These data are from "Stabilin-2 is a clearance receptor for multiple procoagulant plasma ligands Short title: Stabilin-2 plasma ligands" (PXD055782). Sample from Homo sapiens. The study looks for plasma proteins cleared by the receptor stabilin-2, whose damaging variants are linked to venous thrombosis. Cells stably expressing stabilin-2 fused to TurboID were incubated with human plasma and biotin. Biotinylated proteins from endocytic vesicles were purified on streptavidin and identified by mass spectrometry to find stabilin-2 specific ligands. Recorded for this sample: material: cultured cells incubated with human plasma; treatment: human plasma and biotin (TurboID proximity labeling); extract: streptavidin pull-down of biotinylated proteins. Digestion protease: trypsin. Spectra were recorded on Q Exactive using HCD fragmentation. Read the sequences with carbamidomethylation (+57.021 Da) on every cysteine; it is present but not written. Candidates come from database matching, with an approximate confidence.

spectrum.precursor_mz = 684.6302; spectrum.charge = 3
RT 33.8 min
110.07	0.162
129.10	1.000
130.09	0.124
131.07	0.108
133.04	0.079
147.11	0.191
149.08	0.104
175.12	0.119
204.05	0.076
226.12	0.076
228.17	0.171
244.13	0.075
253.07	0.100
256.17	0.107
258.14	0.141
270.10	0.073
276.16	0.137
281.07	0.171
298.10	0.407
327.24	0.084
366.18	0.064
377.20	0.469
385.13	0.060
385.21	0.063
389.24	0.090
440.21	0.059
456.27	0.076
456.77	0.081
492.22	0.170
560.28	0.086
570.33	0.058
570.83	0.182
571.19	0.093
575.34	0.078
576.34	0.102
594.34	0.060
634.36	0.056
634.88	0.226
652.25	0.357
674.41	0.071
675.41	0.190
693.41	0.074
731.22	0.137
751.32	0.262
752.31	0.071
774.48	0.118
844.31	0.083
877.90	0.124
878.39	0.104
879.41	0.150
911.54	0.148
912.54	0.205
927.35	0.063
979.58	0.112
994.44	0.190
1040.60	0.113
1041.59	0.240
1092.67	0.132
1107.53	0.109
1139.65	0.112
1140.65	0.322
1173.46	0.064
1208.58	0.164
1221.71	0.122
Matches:
- CHSGECITLDKVCN[+0.9840]MAR [99%]
Modifications: deamidation on N14; Formula: C80H134N26O29S4; Calculated mass: 2050.8693 Da; Error: -0.3 ppm; Matched intensity: 36%; Bonds covered: 13 of 16; Protein match: Low-density lipoprotein receptor (LDLR, P01130); Measured neutral mass: 2050.869 Da; Order not fixed by the main ion series: C1-H2, G4-E5, M15-A16
Assignments: imm H at 110.07, a1 at 133.04, y1 at 175.12, a2 at 270.10, b2 at 298.10, y3 at 377.20, b3 at 385.13, y7 2+ at 440.21, y4 at 492.22, b5 at 571.19, y5 at 652.25, b6 at 731.22, y6 at 751.32, b7 at 844.31, y15 2+ at 877.90, y7 at 879.41, b8-H2O at 927.35, y8 at 994.44, y9 at 1107.53, b10 at 1173.46, y10 at 1208.58